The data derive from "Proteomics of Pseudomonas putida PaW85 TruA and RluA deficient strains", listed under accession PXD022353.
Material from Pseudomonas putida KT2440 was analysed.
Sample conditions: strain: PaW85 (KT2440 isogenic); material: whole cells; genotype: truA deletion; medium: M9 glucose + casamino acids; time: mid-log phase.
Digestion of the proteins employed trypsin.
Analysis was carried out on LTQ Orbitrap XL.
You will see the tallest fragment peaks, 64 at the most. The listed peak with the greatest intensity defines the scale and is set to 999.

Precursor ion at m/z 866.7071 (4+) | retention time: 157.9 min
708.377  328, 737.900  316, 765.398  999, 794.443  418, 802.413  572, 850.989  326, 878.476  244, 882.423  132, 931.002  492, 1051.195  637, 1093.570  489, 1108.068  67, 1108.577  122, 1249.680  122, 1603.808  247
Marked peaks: [(765.398, "y7"), (1051.195, "y31(3+)"), (802.413, "y16(2+)"), (931.002, "b18(2+)"), (1093.570, "y10"), (794.443, "b16(2+)"), (708.377, "y6"), (850.989, "b17(2+)"), (737.900, "b15(2+)"), (1603.808, "y16"), (878.476, "y8"), (882.423, "y17(2+)"), (1249.680, "b12"), (1108.577, "y22(2+) isotope"), (1108.068, "y22(2+)")]
Interpretation: ALKPGARPLDETPGAILC[Carbamidomethyl]PADGAVSQLGPIEHGR, 90%
Formula: C150H247N45O47S; Calculated monoisotopic mass: 3462.8042 Da; Matched intensity: 100%; Backbone bonds with an ion: 10 of 33; Measured neutral mass: 3462.799 Da; Residues the ladder does not order: A1-K3, P4-T12, P13-A15, P19-V24, S25-Q26, P29-R34